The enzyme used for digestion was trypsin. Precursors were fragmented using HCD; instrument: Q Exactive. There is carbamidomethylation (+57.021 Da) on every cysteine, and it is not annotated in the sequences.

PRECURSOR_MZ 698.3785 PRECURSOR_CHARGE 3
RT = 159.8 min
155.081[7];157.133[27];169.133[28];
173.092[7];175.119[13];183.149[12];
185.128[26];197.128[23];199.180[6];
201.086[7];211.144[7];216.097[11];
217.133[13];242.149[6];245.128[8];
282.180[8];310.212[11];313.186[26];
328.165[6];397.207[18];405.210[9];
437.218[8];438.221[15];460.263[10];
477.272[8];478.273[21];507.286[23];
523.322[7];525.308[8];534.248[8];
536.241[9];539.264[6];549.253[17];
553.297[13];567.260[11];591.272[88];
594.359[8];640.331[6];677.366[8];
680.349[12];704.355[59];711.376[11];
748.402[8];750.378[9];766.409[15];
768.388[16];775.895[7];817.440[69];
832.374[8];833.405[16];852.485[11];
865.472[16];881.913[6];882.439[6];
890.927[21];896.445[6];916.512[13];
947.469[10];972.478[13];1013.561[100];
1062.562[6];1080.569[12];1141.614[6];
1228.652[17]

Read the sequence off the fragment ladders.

The precursor at m/z 698.3785, charge 3+, has a neutral mass of 2092.114 Da.

Stepping through the y ions from the C-terminus, beginning from water plus a proton (19.018):
y1 175.119: +156.101 = R
y3 405.210: +230.091 = possibly E + T, or M + V (order not shown)
y4 534.248: +129.038 = E
y5 591.272: +57.024 = G
y6 704.355: +113.083 = L/I
y7 817.440: +113.085 = L/I
y8 916.512: +99.072 = V
y9 1013.561: +97.049 = P
y10 1141.614: +128.053 = Q
y11 1228.652: +87.038 = S
Interval from the last y ion to the full peptide (MH+): 864.47 = a gap that this step does not resolve

Reading from the N-terminal end, the b series starts at a proton (1.007):
b2 185.128: +184.121 = possibly A + L/I (order not shown)
b3 313.186: +128.058 = Q
b5 523.322: +210.136 = possibly L/I + P (order not shown)
b6 594.359: +71.037 = A
b8 766.409: +172.050 = possibly D + G (order not shown)
b9 865.472: +99.063 = V
b11 1080.569: +215.097 = possibly N + T, or Q + S (order not shown)

Putting the steps together: {184.121}Q{210.136}A{172.050}VSQPVLLGE{230.091}R. This is not a full sequence. Any L could be I.

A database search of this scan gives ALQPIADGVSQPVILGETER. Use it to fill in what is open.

184.121 Da is AL, whose residues add up to 184.121.
210.136 Da is PI, whose residues add up to 210.137.
172.050 Da is DG, whose residues add up to 172.048.
230.091 Da is TE, whose residues add up to 230.090.
The peptide's calculated mass is 2092.116 Da.

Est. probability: 99%
Marked peaks: 157.13 a(2), 169.13 internal PV-CO, 175.12 y(1), 183.15 internal PI-CO, 185.13 b(2), 197.13 internal PV, 211.14 internal PI, 216.10 internal SQ, 242.15 internal LQ, 282.18 internal PIA, 310.21 internal PVI, 313.19 b(3), 397.21 internal PIAD, 405.21 y(3), 507.29 y(9)²⁺, 523.32 b(5), 534.25 y(4), 553.30 internal PIADGV, 591.27 y(5), 594.36 b(6), 704.36 y(6), 748.40 b(8)-H2O, 766.41 b(8), 817.44 y(7), 865.47 b(9), 916.51 y(8), 1013.56 y(9), 1062.56 b(11)-H2O, 1080.57 b(11), 1141.61 y(10), 1228.65 y(11)